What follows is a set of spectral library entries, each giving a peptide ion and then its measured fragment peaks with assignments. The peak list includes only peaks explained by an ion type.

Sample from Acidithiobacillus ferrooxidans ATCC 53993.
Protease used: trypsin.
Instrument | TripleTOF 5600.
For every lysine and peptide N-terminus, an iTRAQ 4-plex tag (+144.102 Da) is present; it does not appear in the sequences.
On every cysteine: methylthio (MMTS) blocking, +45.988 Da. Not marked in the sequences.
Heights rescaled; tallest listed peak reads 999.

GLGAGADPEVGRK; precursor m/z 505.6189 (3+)
171.1111/188 <int(LG)>; 174.1390/233 <a1>; 227.1041/306 <int(PE)>; 291.2154/732 <y1>; 315.2118/352 <b2>; 372.2391/718 <b3>;
443.2690/538 <b4>; 487.3116/799 <y3-17>; 500.2997/531 <b5>; 571.3411/262 <b6>; 586.3885/422 <y4-17>; 603.4066/317 <y4>;
686.3626/977 <b7>; 715.4156/295 <y5-17>; 812.4710/169 <y6-17>; 829.4951/999 <y6>; 1072.5916/56 <y9>; 1200.6403/77 <y11>
Posterior probability: 99%